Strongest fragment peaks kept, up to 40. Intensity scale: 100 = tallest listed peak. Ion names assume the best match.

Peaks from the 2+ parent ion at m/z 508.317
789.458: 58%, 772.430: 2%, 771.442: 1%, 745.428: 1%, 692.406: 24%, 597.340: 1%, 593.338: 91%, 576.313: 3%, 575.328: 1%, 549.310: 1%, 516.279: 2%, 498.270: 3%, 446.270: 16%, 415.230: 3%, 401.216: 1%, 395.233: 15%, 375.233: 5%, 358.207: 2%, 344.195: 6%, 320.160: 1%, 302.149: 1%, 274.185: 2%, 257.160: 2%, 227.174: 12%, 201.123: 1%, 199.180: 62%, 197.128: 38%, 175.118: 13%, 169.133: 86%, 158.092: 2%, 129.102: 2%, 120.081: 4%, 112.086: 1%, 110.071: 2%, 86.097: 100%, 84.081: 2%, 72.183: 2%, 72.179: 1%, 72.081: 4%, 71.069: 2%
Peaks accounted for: y1 at 175.118 | y2 at 274.185 | y3 at 375.233 | y4 at 446.270 | y5 at 593.338 | y6 at 692.406 | y7 at 789.458 | y7 2+ at 395.233 | b2 at 227.174 | y1-NH3 at 158.092 | y2-NH3 at 257.160 | y3-NH3 at 358.207 | y5-H2O at 575.328 | y5-NH3 at 576.313 | y7-H2O at 771.442 | y7-NH3 at 772.430 | a2 at 199.180 | int. PV-CO at 169.133 | int. PV at 197.128 | int. TV at 201.123 | int. FAT-H2O at 302.149 | int. FAT at 320.160 | int. PVF at 344.195 | int. PVFA at 415.230 | int. PVFAT at 516.279 | imm(V) at 72.081 | imm(L/I) at 86.097 | imm(R-NH3) at 112.086 | imm(F) at 120.081
Candidate sequences:
1) IIPVFATVR	firm
Calculated mass: 1014.6226 Da; Cleavages seen: 7 of 8; Protein match: Bifunctional uridylyltransferase/uridylyl-removing enzyme (glnD, A0A0K2GAR8); Position in protein: 439-447

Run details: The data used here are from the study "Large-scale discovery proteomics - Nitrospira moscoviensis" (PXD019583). Sample species: Nitrospira moscoviensis. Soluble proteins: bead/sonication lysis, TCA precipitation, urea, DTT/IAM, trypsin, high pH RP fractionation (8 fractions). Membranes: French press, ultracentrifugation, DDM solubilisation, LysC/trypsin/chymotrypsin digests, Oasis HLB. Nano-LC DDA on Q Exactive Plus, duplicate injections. Recorded for this sample: run type: fraction series; strain: M-1; genome: NZ_CP011801.1; material: cells; medium: NOB mineral salts medium with nitrite; setting: membrane bioreactor, steady state; extract: soluble protein fraction, high pH reversed-phase fractionated; fraction: high pH fraction 8. Enzyme: trypsin.